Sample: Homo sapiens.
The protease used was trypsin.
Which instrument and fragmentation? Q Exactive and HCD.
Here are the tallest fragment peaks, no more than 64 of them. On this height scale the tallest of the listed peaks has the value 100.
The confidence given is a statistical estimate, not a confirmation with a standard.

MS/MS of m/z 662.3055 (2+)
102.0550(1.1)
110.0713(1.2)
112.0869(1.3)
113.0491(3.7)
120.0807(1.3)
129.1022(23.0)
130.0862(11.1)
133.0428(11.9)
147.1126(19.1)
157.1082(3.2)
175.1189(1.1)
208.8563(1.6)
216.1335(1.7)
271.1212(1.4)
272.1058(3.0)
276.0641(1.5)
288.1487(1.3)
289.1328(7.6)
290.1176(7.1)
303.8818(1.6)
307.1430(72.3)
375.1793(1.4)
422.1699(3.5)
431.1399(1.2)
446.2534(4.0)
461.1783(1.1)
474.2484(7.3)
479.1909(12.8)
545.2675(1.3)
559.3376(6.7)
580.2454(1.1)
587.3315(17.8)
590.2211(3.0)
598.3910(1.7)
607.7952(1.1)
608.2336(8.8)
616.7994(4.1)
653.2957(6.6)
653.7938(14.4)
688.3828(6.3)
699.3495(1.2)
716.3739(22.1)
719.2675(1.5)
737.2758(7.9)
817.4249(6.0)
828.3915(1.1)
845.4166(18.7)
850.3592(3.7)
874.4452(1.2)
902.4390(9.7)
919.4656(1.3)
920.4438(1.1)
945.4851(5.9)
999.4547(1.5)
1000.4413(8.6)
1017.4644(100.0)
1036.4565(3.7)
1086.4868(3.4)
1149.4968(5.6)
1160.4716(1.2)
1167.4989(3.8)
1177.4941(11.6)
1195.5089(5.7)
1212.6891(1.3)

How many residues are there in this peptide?
It contains 11 residues.

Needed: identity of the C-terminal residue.
The residue is lysine (K).

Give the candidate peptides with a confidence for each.
RMSVIEEGDC[Carbamidomethyl]K [secure]

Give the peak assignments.
102.0550: imm. E, 112.0869: imm. R-NH3, 129.1022: y1-H2O, 130.0862: y1-NH3, 133.0428: imm. C(cam), 147.1126: y1, 271.1212: b2-NH3, 276.0641: int(DC[Carbamidomethyl]), 288.1487: b2, 289.1328: y2-H2O, 290.1176: y2-NH3, 307.1430: y2, 375.1793: b3, 422.1699: y3, 431.1399: int(EEGD), 446.2534: a4, 461.1783: y4-H2O, 474.2484: b4, 479.1909: y4, 559.3376: a5, 580.2454: b10-H2O++, 587.3315: b5, 590.2211: y5-H2O, 608.2336: y5, 653.2957: parent-H2O++, 653.7938: parent-NH3++, 688.3828: a6, 699.3495: b6-NH3, 716.3739: b6, 719.2675: y6-H2O, 737.2758: y6, 817.4249: a7, 828.3915: b7-NH3, 845.4166: b7, 850.3592: y7, 874.4452: a8, 902.4390: b8, 999.4547: b9-H2O, 1000.4413: b9-NH3, 1017.4644: b9, 1036.4565: y9, 1149.4968: y10-H2O, 1160.4716: b10-NH3, 1167.4989: y10, 1177.4941: b10

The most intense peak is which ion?
m/z 1017.4644 is assigned as b9, that is, the first 9 residues (RMSVIEEGD), charge 1+.

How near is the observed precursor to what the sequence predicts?
Error in ppm: +0.4 (calculated m/z 662.3052).

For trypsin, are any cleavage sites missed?
1 altogether: after R1.

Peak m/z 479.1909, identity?
The peak at m/z 479.1909 belongs to y4, i.e. the last 4 residues (GDCK), charge 1+.